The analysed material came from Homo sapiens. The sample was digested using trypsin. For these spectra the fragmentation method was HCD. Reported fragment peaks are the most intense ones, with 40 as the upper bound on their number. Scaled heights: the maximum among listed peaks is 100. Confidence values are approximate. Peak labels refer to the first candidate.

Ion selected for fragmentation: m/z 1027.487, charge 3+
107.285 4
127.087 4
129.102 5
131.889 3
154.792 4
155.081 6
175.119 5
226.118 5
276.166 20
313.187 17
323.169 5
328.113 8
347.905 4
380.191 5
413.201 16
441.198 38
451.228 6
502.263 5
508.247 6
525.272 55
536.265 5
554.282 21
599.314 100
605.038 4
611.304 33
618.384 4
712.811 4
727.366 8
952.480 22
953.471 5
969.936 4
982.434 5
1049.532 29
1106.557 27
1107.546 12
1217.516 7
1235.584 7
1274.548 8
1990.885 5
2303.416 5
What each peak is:
y1: 175.12
y2: 276.17
y4: 502.26
y5: 599.31
y6: 727.37
y8: 952.48
y9: 1049.53
y9++: 525.27
y10: 1106.56
b3: 328.11
b4: 441.20
b5: 554.28
b6: 611.30
b5-H2O: 536.27
a4: 413.20
internal GP-CO: 127.09
internal GP: 155.08
internal PQ: 226.12
internal PSK: 313.19
internal PPQ: 323.17
internal GPPQ: 380.19
internal PPQQ: 451.23
Call: [Gln->pyro-Glu]-QSEILGFPSKPSTMETEEGPPQQPPETR
ID confidence: very likely, 90%
Molecular formula: C133H206N34O48S | Share of listed intensity explained: 82% | Organism: Homo sapiens | Order not shown by the fragments: Q1-E3, F7-E18, P21-Q22, P25-E26